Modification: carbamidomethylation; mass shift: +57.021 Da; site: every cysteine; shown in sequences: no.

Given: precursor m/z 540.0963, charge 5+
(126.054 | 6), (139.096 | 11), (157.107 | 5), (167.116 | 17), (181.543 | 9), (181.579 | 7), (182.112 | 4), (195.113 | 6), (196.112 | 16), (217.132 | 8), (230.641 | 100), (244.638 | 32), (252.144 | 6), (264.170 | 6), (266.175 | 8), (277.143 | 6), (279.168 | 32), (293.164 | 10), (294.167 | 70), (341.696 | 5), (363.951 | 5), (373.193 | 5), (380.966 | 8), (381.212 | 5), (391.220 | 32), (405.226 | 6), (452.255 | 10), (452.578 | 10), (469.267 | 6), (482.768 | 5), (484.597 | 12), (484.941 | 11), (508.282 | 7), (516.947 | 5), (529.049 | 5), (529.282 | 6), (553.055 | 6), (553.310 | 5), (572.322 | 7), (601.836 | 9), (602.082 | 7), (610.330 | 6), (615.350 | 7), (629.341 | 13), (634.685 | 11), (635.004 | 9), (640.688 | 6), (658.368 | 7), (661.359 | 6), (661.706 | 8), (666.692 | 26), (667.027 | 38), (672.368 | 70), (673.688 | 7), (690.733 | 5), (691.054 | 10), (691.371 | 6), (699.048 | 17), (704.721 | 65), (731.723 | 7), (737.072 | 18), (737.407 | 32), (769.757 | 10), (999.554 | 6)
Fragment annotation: 672.368 y16+++, 294.167 b2+, 704.721 y17+++, 737.407 y18+++ iso1, 244.638 b4++, 391.220 b3+, 737.072 y18+++, 196.112 b3++, 293.164 b5++, 266.175 a2+, 277.143 b2-NH3+, 999.554 y16-NH3++, 381.212 b7-H2O++, 553.310 y4+, 341.696 b6++
Proposed peptides:
1. RHPPPPPFQNQQRPPRRGHRQL [strong, 90%]
Modified residues: none
Theoretical neutral mass: 2695.4545 Da
Bond coverage: 6 of 21
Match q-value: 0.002
Species: Homo sapiens
Neutral mass: 2695.445 Da
Order taken from the database: R1-H2, P7-G18, H19-L22

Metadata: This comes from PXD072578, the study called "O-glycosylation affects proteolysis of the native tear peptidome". Species: Homo sapiens. Tear proteins reduced (DTT) and alkylated (IAA), passed through 10 kDa filter; filtrate peptides desalted on Strata-X SPE; nanoLC on Ultimate3000 with Orbitrap Eclipse, HCD-product-dependent ETD/EThcD; Byonic search. Recorded for this sample: material: tear fluid; extract: endogenous peptides (10 kDa filtrate). Protease digestion: not performed. MS instrument: Orbitrap Eclipse | fragmentation: HCD.